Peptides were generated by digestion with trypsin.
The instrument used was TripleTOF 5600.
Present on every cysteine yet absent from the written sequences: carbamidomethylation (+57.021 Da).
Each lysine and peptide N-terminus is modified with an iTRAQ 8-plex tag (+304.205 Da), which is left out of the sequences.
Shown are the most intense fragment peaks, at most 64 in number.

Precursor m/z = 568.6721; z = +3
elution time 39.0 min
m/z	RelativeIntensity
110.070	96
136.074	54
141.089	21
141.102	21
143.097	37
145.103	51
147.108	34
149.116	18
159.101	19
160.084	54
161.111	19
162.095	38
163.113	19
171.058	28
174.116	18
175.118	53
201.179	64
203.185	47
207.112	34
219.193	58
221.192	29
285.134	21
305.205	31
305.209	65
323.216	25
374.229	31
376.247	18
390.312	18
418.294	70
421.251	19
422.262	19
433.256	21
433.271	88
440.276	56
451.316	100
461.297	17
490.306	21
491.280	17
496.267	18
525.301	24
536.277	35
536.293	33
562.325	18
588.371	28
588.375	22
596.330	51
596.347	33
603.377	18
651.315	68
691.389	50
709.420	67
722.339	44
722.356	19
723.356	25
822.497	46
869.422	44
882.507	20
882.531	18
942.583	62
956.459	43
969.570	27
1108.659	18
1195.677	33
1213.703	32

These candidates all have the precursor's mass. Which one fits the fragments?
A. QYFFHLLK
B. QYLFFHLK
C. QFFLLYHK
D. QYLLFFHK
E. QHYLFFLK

Best fit: D

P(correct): 0.99
Peaks accounted for: 451.316 y1, 588.375 y2, 882.507 y4, 433.271 b1, 596.330 b2, 709.420 b3, 822.497 b4, 969.570 b5, 110.070 Imm-H, 136.074 Imm-Y, 305.209 cleaved tag